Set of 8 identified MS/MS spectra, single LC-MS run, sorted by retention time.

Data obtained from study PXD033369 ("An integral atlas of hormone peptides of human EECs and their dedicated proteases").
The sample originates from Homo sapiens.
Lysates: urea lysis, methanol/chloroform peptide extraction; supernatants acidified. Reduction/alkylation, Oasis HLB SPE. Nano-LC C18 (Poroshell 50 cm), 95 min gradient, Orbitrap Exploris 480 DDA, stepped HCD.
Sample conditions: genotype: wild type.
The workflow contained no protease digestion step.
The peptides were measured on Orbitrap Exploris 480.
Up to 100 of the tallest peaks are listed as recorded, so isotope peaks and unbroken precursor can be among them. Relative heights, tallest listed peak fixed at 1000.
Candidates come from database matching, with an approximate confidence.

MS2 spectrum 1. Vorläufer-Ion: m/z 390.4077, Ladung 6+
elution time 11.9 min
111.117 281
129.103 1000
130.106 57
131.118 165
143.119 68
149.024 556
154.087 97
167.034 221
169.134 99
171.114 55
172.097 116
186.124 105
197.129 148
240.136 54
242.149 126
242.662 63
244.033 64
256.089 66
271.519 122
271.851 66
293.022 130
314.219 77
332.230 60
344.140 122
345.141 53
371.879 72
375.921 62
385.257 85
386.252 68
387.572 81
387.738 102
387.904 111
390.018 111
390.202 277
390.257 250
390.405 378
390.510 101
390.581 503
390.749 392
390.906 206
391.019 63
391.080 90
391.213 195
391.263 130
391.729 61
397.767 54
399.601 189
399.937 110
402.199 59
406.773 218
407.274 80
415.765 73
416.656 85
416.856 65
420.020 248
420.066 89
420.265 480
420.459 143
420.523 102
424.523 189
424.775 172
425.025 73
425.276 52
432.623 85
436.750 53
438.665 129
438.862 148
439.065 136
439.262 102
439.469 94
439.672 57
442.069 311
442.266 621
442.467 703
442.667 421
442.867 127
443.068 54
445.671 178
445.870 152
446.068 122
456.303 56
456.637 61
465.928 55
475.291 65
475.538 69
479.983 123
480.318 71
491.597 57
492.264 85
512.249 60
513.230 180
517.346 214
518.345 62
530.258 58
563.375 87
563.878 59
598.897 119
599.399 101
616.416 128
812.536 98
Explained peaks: [(129.103, "y1-H2O"), (130.106, "y1-H2O isotope"), (186.124, "y2-H2O"), (242.149, "b2"), (271.519, "y8^3+"), (271.851, "y8^3+ isotope"), (314.219, "y9^3+"), (332.230, "y3"), (375.921, "y11^3+"), (387.572, "precursor-NH3^6+"), (387.738, "precursor-NH3^6+ isotope"), (387.904, "precursor-NH3^6+ 2nd isotope"), (390.405, "precursor^6+"), (399.601, "y12^3+"), (399.937, "y12^3+ isotope"), (406.773, "y8^2+"), (407.274, "y8^2+ isotope"), (432.623, "y13^3+"), (456.303, "y14^3+"), (456.637, "y14^3+ isotope"), (479.983, "y15^3+"), (480.318, "y15^3+ isotope"), (517.346, "y5"), (518.345, "y5 isotope"), (563.375, "y11^2+"), (563.878, "y11^2+ isotope"), (598.897, "y12^2+"), (599.399, "y12^2+ isotope"), (616.416, "y6"), (812.536, "y8")]
Best match: LQAKSDEKAAVAGKKPVVGKKGK
Confidence: 0.99
Chemical formula: C103H185N31O30 | Cleavages seen: 11 of 22 | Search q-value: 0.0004 | Observed mass: 2336.403 Da

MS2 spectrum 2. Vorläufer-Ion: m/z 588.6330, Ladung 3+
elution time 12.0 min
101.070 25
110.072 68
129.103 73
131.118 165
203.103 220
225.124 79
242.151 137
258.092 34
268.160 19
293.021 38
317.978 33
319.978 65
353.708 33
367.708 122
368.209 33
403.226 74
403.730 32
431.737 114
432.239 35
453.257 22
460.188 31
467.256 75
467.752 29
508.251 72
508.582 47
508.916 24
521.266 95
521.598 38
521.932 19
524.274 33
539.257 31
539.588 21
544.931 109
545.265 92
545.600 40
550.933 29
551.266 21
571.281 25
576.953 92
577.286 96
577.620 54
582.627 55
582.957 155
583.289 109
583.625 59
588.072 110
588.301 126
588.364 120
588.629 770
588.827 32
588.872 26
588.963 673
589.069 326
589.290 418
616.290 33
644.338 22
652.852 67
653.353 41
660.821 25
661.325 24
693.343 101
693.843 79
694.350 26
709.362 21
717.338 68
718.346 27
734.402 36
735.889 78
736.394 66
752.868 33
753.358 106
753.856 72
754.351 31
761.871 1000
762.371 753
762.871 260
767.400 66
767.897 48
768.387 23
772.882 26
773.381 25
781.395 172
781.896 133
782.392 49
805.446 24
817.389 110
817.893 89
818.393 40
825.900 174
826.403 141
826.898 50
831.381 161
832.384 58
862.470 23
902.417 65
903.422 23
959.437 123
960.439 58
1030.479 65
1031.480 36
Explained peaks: [(101.070, "Imm-Q"), (110.072, "Imm-H"), (203.103, "y2"), (225.124, "b2-NH3"), (242.151, "b2"), (258.092, "internal-PC[+57.0215]"), (268.160, "b4^2+"), (367.708, "b6^2+"), (368.209, "b6^2+ isotope"), (403.226, "b7^2+"), (403.730, "b7^2+ isotope"), (431.737, "b8^2+"), (432.239, "b8^2+ isotope"), (460.188, "y4"), (467.256, "b9^2+"), (508.251, "y14^3+"), (508.582, "y14^3+ isotope"), (508.916, "y14^3+ 2nd isotope"), (524.274, "b10^2+"), (550.933, "y15^3+"), (551.266, "y15^3+ isotope"), (582.627, "precursor-H2O^3+"), (582.957, "precursor-NH3^3+"), (583.289, "precursor-NH3^3+ isotope"), (583.625, "precursor-NH3^3+ 2nd isotope"), (588.629, "precursor^3+"), (588.963, "precursor^3+ isotope"), (616.290, "y5"), (644.338, "b12-NH3^2+"), (652.852, "b12^2+"), (653.353, "b12^2+ isotope"), (693.343, "y13^2+"), (693.843, "y13^2+ isotope"), (694.350, "y13^2+ 2nd isotope"), (717.338, "y6"), (718.346, "y6 isotope"), (734.402, "b6"), (752.868, "y14-H2O^2+"), (753.358, "y14-NH3^2+"), (753.856, "y14-NH3^2+ isotope"), (754.351, "y14-NH3^2+ 2nd isotope"), (761.871, "y14^2+"), (762.371, "y14^2+ isotope"), (762.871, "y14^2+ 2nd isotope"), (772.882, "b14-NH3^2+"), (773.381, "b14-NH3^2+ isotope"), (781.395, "b14^2+"), (781.896, "b14^2+ isotope"), (782.392, "b14^2+ 2nd isotope"), (805.446, "b7"), (817.389, "y15-NH3^2+"), (817.893, "y15-NH3^2+ isotope"), (818.393, "y15-NH3^2+ 2nd isotope"), (825.900, "y15^2+"), (826.403, "y15^2+ isotope"), (826.898, "y15^2+ 2nd isotope"), (831.381, "y7"), (832.384, "y7 isotope"), (862.470, "b8"), (902.417, "y8"), (903.422, "y8 isotope"), (959.437, "y9"), (960.439, "y9 isotope"), (1030.479, "y10"), (1031.480, "y10 isotope")]
Best match: LQHRAQAGANTRPC[+57.0215]PS
Confidence: 0.99
Chemical formula: C71H118N28O23S | Cleavages seen: 12 of 15 | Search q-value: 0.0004 | Observed mass: 1762.877 Da

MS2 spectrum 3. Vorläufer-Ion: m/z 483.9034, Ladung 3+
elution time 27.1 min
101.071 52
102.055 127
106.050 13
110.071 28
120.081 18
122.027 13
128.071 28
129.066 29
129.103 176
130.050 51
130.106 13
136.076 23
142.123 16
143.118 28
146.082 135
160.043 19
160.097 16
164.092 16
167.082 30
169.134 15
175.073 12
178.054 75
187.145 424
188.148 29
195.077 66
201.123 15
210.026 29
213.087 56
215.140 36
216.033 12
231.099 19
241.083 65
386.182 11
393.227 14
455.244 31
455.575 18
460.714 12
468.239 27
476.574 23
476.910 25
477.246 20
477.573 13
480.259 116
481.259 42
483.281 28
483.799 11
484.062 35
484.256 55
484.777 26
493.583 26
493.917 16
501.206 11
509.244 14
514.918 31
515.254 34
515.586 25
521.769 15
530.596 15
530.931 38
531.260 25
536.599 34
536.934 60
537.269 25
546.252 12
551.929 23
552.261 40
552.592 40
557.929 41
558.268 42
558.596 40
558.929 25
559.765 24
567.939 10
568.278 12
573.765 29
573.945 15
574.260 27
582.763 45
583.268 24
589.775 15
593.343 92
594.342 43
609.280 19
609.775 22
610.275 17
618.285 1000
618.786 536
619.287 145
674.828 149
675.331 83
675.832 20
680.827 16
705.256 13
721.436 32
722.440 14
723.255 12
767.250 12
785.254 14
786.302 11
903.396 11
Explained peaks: [(102.055, "Imm-E"), (120.081, "Imm-F"), (187.145, "a2"), (188.148, "a2 isotope"), (215.140, "b2"), (589.775, "y9^2+"), (609.280, "y10-H2O^2+"), (609.775, "y10-NH3^2+"), (610.275, "y10-NH3^2+ isotope"), (618.285, "y10^2+"), (618.786, "y10^2+ isotope"), (619.287, "y10^2+ 2nd isotope"), (674.828, "y11^2+"), (675.331, "y11^2+ isotope"), (675.832, "y11^2+ 2nd isotope"), (680.827, "b11^2+")]
Best match: TIGNERFRC[+57.0215]PEA
Confidence: 0.90
Chemical formula: C60H96N20O20S | Cleavages seen: 4 of 11 | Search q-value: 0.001 | Observed mass: 1448.688 Da
Probable co-eluting peptide: EEEDNRDSSM[+15.9949]KLSFRA, charge 4, m/z 483.22; its peaks: y3 393.227, y4 480.259, y5 593.343, y6 721.436

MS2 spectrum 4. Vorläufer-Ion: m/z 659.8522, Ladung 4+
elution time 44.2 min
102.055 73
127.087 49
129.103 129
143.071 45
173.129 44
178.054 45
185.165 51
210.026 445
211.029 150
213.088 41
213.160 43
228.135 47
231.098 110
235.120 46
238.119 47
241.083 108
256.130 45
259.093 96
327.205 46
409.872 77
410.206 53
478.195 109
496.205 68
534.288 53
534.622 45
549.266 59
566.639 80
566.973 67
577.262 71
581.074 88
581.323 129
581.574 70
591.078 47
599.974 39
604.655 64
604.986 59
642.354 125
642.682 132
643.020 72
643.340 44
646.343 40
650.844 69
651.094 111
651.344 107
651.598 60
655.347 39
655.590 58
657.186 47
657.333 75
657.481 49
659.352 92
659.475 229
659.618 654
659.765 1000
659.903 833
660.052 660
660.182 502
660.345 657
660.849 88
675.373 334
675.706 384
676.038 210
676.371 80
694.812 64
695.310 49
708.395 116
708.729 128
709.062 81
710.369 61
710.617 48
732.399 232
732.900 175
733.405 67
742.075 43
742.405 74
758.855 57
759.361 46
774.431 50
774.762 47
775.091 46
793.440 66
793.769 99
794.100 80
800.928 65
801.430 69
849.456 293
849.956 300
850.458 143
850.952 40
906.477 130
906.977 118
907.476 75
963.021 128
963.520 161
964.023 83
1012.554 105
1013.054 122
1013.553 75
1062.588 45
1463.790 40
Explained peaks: [(102.055, "a1"), (185.165, "internal-VL-CO"), (213.160, "internal-VL"), (228.135, "internal-LN"), (231.098, "a2"), (235.120, "internal-PH"), (238.119, "internal-GPT-H2O"), (241.083, "b2-H2O"), (256.130, "internal-GPT"), (259.093, "b2"), (327.205, "internal-VLN"), (496.205, "b5-H2O"), (534.288, "y14^3+"), (534.622, "y14^3+ isotope"), (566.639, "y15^3+"), (566.973, "y15^3+ isotope"), (581.074, "y21^4+"), (581.323, "y21^4+ isotope"), (581.574, "y21^4+ 2nd isotope"), (604.655, "y16^3+"), (604.986, "y16^3+ isotope"), (642.354, "y17^3+"), (655.347, "precursor-H2O^4+"), (655.590, "precursor-NH3^4+"), (675.373, "y18^3+"), (675.706, "y18^3+ isotope"), (676.038, "y18^3+ 2nd isotope"), (676.371, "y18^3+ 3rd isotope"), (708.395, "y19^3+"), (708.729, "y19^3+ isotope"), (709.062, "y19^3+ 2nd isotope"), (732.399, "y13^2+"), (732.900, "y13^2+ isotope"), (733.405, "y13^2+ 2nd isotope"), (742.075, "y20^3+"), (742.405, "y20^3+ isotope"), (774.431, "y21^3+"), (774.762, "y21^3+ isotope"), (775.091, "y21^3+ 2nd isotope"), (793.440, "y22^3+"), (793.769, "y22^3+ isotope"), (794.100, "y22^3+ 2nd isotope"), (800.928, "y14^2+"), (801.430, "b22^3+"), (849.456, "y15^2+"), (849.956, "y15^2+ isotope"), (850.458, "y15^2+ 2nd isotope"), (850.952, "y15^2+ 3rd isotope"), (906.477, "y16^2+"), (906.977, "y16^2+ isotope"), (907.476, "y16^2+ 2nd isotope"), (963.021, "y17^2+"), (963.520, "y17^2+ isotope"), (964.023, "y17^2+ 2nd isotope"), (1012.554, "y18^2+"), (1013.054, "y18^2+ isotope"), (1013.553, "y18^2+ 2nd isotope"), (1463.790, "y13")]
Best match: EEGPTVVLNPHPSLGYKEIRKGES
Confidence: 0.99
Chemical formula: C116H186N32O38 | Cleavages seen: 11 of 23 | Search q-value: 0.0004 | Observed mass: 2635.380 Da

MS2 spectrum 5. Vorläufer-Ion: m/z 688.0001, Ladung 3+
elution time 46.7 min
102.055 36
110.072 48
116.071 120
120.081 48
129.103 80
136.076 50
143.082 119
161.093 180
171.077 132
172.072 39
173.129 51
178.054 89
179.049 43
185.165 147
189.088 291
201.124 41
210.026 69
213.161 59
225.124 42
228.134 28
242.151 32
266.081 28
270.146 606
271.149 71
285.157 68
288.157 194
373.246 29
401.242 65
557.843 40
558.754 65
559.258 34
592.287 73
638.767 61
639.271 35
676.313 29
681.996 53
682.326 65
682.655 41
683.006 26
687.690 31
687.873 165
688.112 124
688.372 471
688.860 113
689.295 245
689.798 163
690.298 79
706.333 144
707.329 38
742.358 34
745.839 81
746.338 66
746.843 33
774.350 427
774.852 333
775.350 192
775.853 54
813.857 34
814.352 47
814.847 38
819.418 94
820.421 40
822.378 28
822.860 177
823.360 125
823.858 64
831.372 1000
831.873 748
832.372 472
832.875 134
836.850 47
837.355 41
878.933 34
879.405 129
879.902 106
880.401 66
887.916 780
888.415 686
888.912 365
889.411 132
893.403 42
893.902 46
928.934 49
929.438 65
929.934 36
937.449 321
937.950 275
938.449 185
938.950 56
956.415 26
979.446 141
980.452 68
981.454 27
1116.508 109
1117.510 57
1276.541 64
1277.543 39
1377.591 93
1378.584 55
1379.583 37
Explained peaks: [(110.072, "Imm-H"), (161.093, "a2"), (171.077, "b2-H2O"), (172.072, "internal-NG"), (173.129, "internal-TV-CO"), (179.049, "y1"), (185.165, "internal-VI-CO"), (189.088, "b2"), (201.124, "internal-TV"), (213.161, "internal-VI"), (228.134, "internal-IN"), (266.081, "y2"), (270.146, "b3-H2O"), (271.149, "b3-H2O isotope"), (285.157, "internal-ING"), (288.157, "b3"), (373.246, "a4"), (401.242, "b4"), (558.754, "y9^2+"), (559.258, "y9^2+ isotope"), (592.287, "y5"), (638.767, "y10^2+"), (639.271, "y10^2+ isotope"), (681.996, "precursor-H2O^3+"), (682.326, "precursor-H2O^3+ isotope"), (682.655, "precursor-H2O^3+ 2nd isotope"), (706.333, "y6"), (745.839, "y12^2+"), (746.338, "y12^2+ isotope"), (746.843, "y12^2+ 2nd isotope"), (774.350, "y13^2+"), (774.852, "y13^2+ isotope"), (775.350, "y13^2+ 2nd isotope"), (775.853, "y13^2+ 3rd isotope"), (819.418, "y7"), (820.421, "y7 isotope"), (822.860, "y14-NH3^2+"), (823.360, "y14-NH3^2+ isotope"), (823.858, "y14-NH3^2+ 2nd isotope"), (831.372, "y14^2+"), (831.873, "y14^2+ isotope"), (832.372, "y14^2+ 2nd isotope"), (832.875, "y14^2+ 3rd isotope"), (879.405, "y15-NH3^2+"), (879.902, "y15-NH3^2+ isotope"), (880.401, "y15-NH3^2+ 2nd isotope"), (887.916, "y15^2+"), (888.415, "y15^2+ isotope"), (888.912, "y15^2+ 2nd isotope"), (889.411, "y15^2+ 3rd isotope"), (928.934, "y16-NH3^2+"), (929.438, "b9-NH3"), (937.449, "y16^2+"), (937.950, "y16^2+ isotope"), (938.449, "y16^2+ 2nd isotope"), (938.950, "y16^2+ 3rd isotope"), (979.446, "y8"), (980.452, "y8 isotope"), (981.454, "y8 2nd isotope"), (1116.508, "y9"), (1117.510, "y9 isotope"), (1276.541, "y10"), (1277.543, "y10 isotope"), (1377.591, "y11"), (1378.584, "y11 isotope"), (1379.583, "y11 2nd isotope")]
Best match: STVINGITC[+57.0215]HC[+57.0215]INGRLSC[+57.0215]
Confidence: 0.90
Chemical formula: C82H140N28O28S3 | Cleavages seen: 14 of 17 | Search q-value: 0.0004 | Observed mass: 2060.978 Da

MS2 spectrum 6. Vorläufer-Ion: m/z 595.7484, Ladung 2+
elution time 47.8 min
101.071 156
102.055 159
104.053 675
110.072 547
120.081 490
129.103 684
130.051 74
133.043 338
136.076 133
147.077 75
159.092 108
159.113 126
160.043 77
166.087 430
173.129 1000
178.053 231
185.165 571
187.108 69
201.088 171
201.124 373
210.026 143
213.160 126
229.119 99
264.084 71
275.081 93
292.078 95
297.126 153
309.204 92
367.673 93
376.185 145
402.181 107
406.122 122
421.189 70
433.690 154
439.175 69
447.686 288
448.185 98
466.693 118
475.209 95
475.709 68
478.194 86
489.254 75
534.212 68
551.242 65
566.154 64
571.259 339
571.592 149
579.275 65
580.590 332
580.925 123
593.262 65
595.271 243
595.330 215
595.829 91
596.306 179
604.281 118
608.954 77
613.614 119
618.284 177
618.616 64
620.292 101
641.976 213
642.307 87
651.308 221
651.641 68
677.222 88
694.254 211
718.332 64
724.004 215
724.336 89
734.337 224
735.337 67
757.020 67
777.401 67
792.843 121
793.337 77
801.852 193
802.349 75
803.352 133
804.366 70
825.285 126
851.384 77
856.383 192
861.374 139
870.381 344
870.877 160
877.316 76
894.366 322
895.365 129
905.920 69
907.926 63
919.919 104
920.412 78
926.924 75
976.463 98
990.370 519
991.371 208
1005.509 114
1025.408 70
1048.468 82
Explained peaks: [(104.053, "Imm-M"), (120.081, "Imm-F"), (133.043, "Imm-C(cam)"), (166.087, "y1"), (173.129, "a2"), (201.124, "b2"), (297.126, "y2"), (367.673, "b6^2+"), (406.122, "internal-C[+57.0215]MN"), (439.175, "b7-NH3^2+"), (447.686, "b7^2+"), (448.185, "b7^2+ isotope"), (489.254, "b4"), (566.154, "internal-C[+57.0215]MNC[+57.0215]"), (620.292, "b5"), (734.337, "b6"), (735.337, "b6 isotope"), (894.366, "b7"), (895.365, "b7 isotope"), (990.370, "y7"), (991.371, "y7 isotope"), (1025.408, "b8")]
Best match: TVKC[+57.0215]MNC[+57.0215]MF
Confidence: 0.99
Chemical formula: C48H79N13O14S4 | Cleavages seen: 6 of 8 | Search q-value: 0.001 | Observed mass: 1189.482 Da

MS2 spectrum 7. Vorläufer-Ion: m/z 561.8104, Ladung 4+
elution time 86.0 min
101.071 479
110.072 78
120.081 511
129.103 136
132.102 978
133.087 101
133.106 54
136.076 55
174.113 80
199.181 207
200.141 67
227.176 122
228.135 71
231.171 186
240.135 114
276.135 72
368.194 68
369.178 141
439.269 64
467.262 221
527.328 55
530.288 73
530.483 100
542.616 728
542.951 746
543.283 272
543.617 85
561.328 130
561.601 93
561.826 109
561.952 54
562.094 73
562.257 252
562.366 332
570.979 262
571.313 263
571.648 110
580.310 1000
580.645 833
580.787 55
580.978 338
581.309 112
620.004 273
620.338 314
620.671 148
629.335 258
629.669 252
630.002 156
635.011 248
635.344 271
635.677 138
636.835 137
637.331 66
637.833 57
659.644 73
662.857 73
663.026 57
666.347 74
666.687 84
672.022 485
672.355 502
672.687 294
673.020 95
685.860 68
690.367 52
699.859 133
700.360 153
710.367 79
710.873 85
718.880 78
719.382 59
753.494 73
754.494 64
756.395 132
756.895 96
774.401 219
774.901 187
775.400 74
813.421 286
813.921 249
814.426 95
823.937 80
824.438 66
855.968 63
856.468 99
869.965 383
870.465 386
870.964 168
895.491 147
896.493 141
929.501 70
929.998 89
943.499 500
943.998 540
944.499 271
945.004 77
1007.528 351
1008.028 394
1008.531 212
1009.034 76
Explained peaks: [(101.071, "Imm-Q"), (110.072, "Imm-H"), (120.081, "Imm-F"), (132.102, "y1"), (133.106, "y1 isotope"), (200.141, "internal-QV-CO"), (228.135, "internal-QV"), (231.171, "y2"), (240.135, "b2"), (276.135, "internal-FQ"), (368.194, "b3"), (439.269, "a4"), (467.262, "b4"), (542.616, "b14^3+"), (542.951, "b14^3+ isotope"), (543.283, "b14^3+ 2nd isotope"), (543.617, "b14^3+ 3rd isotope"), (580.310, "b15^3+"), (580.645, "b15^3+ isotope"), (580.978, "b15^3+ 2nd isotope"), (581.309, "b15^3+ 3rd isotope"), (629.335, "b16^3+"), (629.669, "b16^3+ isotope"), (630.002, "b16^3+ 2nd isotope"), (672.022, "b17^3+"), (672.355, "b17^3+ isotope"), (672.687, "b17^3+ 2nd isotope"), (673.020, "b17^3+ 3rd isotope"), (699.859, "b12^2+"), (700.360, "b12^2+ isotope"), (756.395, "b13^2+"), (756.895, "b13^2+ isotope"), (813.421, "b14^2+"), (813.921, "b14^2+ isotope"), (814.426, "b14^2+ 2nd isotope"), (869.965, "b15^2+"), (870.465, "b15^2+ isotope"), (870.964, "b15^2+ 2nd isotope"), (943.499, "b16^2+"), (943.998, "b16^2+ isotope"), (944.499, "b16^2+ 2nd isotope"), (945.004, "b16^2+ 3rd isotope"), (1007.528, "b17^2+"), (1008.028, "b17^2+ isotope"), (1008.531, "b17^2+ 2nd isotope"), (1009.034, "b17^2+ 3rd isotope")]
Best match: [-17.0265]-QKQVPAHARDFHINLFQVL
Confidence: 0.99
Chemical formula: C104H158N30O26 | Cleavages seen: 10 of 18 | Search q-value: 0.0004 | Observed mass: 2243.212 Da

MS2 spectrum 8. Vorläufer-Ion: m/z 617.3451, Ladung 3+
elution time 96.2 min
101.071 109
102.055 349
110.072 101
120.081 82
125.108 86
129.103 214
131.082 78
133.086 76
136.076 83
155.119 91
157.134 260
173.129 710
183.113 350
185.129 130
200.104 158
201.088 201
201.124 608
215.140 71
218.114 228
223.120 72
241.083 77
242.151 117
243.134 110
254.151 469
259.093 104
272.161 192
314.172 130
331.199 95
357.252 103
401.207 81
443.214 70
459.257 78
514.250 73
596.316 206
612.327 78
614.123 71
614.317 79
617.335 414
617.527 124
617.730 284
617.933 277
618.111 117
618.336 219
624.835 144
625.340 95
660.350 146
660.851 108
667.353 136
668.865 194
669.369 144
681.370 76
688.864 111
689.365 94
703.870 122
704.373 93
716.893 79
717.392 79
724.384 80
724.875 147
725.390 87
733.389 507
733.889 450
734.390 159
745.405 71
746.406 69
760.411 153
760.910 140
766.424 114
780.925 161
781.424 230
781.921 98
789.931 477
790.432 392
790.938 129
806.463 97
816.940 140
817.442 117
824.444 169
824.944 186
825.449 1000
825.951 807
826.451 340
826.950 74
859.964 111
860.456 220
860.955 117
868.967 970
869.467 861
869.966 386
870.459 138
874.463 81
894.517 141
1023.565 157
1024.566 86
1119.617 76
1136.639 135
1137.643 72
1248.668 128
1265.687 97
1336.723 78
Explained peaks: [(101.071, "Imm-Q"), (102.055, "Imm-E"), (110.072, "Imm-H"), (157.134, "internal-AI-CO"), (173.129, "a2"), (183.113, "b2-H2O"), (185.129, "internal-AI"), (200.104, "y2-H2O"), (201.088, "y2-NH3"), (201.124, "b2"), (215.140, "internal-IE-CO"), (218.114, "y2"), (242.151, "internal-QL"), (243.134, "internal-IE"), (254.151, "b3-H2O"), (272.161, "b3"), (314.172, "y3-NH3"), (331.199, "y3"), (401.207, "internal-SAIE"), (443.214, "internal-IEAE"), (459.257, "y4"), (596.316, "y5"), (624.835, "y11-NH3^2+"), (625.340, "y11-NH3^2+ isotope"), (660.350, "y12-NH3^2+"), (660.851, "y12-NH3^2+ isotope"), (667.353, "y6"), (668.865, "y12^2+"), (669.369, "y12^2+ isotope"), (724.384, "y13-H2O^2+"), (724.875, "y13-NH3^2+"), (733.389, "y13^2+"), (733.889, "y13^2+ isotope"), (734.390, "y13^2+ 2nd isotope"), (760.411, "b14^2+"), (760.910, "b14^2+ isotope"), (766.424, "y7"), (780.925, "y14-H2O^2+"), (781.424, "y14-NH3^2+"), (781.921, "y14-NH3^2+ isotope"), (789.931, "y14^2+"), (790.432, "y14^2+ isotope"), (790.938, "y14^2+ 2nd isotope"), (825.449, "y15^2+"), (825.951, "y15^2+ isotope"), (826.451, "y15^2+ 2nd isotope"), (826.950, "y15^2+ 3rd isotope"), (859.964, "y16-H2O^2+"), (860.456, "y16-NH3^2+"), (860.955, "y16-NH3^2+ isotope"), (868.967, "y16^2+"), (869.467, "y16^2+ isotope"), (869.966, "y16^2+ 2nd isotope"), (894.517, "y8"), (1023.565, "y9"), (1024.566, "y9 isotope"), (1119.617, "y10-NH3"), (1136.639, "y10"), (1137.643, "y10 isotope"), (1248.668, "y11-NH3"), (1265.687, "y11"), (1336.723, "y12")]
Best match: LSAIEAELEKVAHQLQA
Confidence: 0.90
Chemical formula: C81H136N22O27 | Cleavages seen: 15 of 16 | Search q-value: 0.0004 | Observed mass: 1849.013 Da